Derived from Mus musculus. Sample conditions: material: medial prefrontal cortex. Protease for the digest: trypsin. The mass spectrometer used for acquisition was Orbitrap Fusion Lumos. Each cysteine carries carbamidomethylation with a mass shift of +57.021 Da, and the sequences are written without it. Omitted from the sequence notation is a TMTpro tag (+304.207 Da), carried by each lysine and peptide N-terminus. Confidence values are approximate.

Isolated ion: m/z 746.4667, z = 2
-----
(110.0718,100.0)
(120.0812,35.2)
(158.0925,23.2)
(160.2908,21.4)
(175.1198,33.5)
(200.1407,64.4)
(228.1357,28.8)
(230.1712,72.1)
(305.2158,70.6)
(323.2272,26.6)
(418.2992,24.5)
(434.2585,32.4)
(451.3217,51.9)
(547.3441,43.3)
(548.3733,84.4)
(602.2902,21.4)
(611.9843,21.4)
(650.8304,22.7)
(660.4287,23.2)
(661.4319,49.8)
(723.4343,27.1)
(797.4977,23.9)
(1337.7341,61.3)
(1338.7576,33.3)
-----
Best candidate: EILHFPK (very high, 98%)
Modifications: only the fixed ones
Chemical formula: C59[13C]14H116N12[15N]4O16
Error: +5.5 ppm
Intensity explained: 44%
Bonds covered: 5 of 6
Protein match: E3 ubiquitin-protein ligase TRIM32 (Trim32, Q8CH72)
Observed mass: 1490.919 Da
Order not fixed by the main ion series: H4-F5
What each peak is: 110.0718: imm. H | 120.0812: imm. F | 305.2158: cleaved tag | 434.2585: b1 | 451.3217: y1 | 547.3441: b2 | 548.3733: y2 | 660.4287: b3